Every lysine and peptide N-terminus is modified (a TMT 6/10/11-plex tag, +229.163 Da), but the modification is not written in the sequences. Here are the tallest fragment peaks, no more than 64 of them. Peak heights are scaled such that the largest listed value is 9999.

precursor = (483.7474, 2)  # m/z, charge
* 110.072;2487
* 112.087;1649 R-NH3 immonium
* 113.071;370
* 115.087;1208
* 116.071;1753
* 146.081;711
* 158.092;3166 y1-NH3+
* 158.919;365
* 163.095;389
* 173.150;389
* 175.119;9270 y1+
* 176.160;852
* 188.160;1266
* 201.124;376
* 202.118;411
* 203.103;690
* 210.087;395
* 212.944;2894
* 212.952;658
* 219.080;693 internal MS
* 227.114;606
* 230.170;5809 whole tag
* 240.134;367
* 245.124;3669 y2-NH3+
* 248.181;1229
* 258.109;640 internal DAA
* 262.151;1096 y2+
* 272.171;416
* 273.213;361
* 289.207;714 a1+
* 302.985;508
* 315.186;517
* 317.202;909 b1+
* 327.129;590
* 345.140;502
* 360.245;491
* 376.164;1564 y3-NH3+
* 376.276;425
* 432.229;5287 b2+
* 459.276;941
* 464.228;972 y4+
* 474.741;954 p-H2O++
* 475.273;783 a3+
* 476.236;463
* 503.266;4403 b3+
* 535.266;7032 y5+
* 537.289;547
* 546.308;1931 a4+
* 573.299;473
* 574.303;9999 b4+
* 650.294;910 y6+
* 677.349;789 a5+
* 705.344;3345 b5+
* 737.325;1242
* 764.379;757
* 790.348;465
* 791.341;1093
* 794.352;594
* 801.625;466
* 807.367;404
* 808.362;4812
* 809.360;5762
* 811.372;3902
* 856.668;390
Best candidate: SDAAMSR 99%
Modifications: only the fixed ones | Molecular formula: C35[13C]4H68N11[15N]O14S | Precursor error: -0.1 ppm | Matched intensity: 60% | Cleavages seen: 6 of 6 | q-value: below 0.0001

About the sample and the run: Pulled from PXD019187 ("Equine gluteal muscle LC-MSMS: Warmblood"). Sample source (organism): Equus caballus. Sample conditions: strain: Warmblood; material: gluteus medius muscle; mixed groups: myofibrillar myopathy and control horses in one TMT10 set; extract: RIPA buffer protein extract, tryptic peptides. Protease: trypsin. MS/MS acquired on Q Exactive HF.